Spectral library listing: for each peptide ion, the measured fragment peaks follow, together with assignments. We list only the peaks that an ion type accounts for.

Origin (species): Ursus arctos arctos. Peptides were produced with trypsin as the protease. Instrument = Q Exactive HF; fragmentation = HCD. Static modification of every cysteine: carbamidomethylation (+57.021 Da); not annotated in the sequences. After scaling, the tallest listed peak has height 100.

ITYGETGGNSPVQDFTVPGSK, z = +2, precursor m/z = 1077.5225
197.128	3	b2-H2O
215.139	3	b2
216.134	3	y2-H2O
234.145	6	y2
242.113	4	internal PGS
291.166	6	y3
322.140	2	internal TYG
325.186	3	internal PVQ
341.182	5	internal VPGS
350.134	4	internal YGE
370.208	6	y4-H2O
388.219	100	y4
451.182	4	internal TYGE
487.287	7	y5
588.338	4	y6
735.406	5	y7
850.435	5	y8
962.426	3	b10-H2O
978.490	4	y9
980.432	3	b10
1174.612	10	y11
1261.644	5	y12
1432.714	2	y14
1489.727	6	y15
1590.771	4	y16
Conf.: secure, 99%

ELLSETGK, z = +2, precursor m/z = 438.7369
84.045	4	Imm-E-H2O
84.081	7	Imm-K-NH3
86.097	100	Imm-L/I
102.055	6	a1
129.102	12	y1-H2O
130.086	3	y1-NH3
147.113	7	y1
173.128	5	internal LS-CO
186.124	3	y2-H2O
201.123	5	internal LS
204.134	14	y2
215.139	33	a2
217.082	3	internal SE
225.123	6	b2-H2O
243.134	7	b2
287.173	2	y3-H2O
305.182	26	y3
317.674	3	y6^2+
338.209	2	b3-H2O
416.214	7	y4-H2O
434.225	10	y4
503.242	5	y5-H2O
521.257	51	y5
616.330	3	y6-H2O
634.341	22	y6
Conf.: secure, 99%

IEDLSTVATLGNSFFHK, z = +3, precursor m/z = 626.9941
130.086	21	y1-NH3
147.113	21	y1
215.139	73	a2
243.134	42	b2
284.173	39	y2
358.161	41	b3
431.240	20	y3
836.406	100	y7
949.490	43	y8
1050.531	68	y9
1121.574	60	y10
Conf.: secure, 99%

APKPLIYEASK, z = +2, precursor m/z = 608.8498
84.081	42	Imm-K-NH3
86.097	14	Imm-L/I
129.102	100	y1-H2O
130.087	12	y1-NH3
141.102	27	a2
147.113	21	y1
169.097	23	b2
297.192	9	b3
324.228	7	internal PLI
524.805	8	y9^2+
597.288	15	y5
616.334	8	internal PLIYE
687.371	7	internal PLIYEA
710.374	8	y6
823.458	7	y7
920.509	73	y8
1048.601	10	y9
Conf.: secure, 99%

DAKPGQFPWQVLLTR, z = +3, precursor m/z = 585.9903
159.076	13	a2
159.091	13	Imm-W
175.119	26	y1
256.144	25	internal PW-CO
259.140	11	y2-NH3
276.167	14	y2
283.140	40	internal PGQ
284.139	30	internal PW
389.251	34	y3
394.211	10	b4-H2O
412.205	15	b8-H2O^2+
430.208	26	internal PGQF
502.335	78	y4
506.802	11	y8^2+
597.299	38	b6
601.403	100	y5
712.441	22	y6-NH3
726.356	11	b7-H2O
729.463	100	y6
744.368	49	b7
915.541	46	y7
1012.594	56	y8
1027.497	9	b9
Conf.: secure, 99%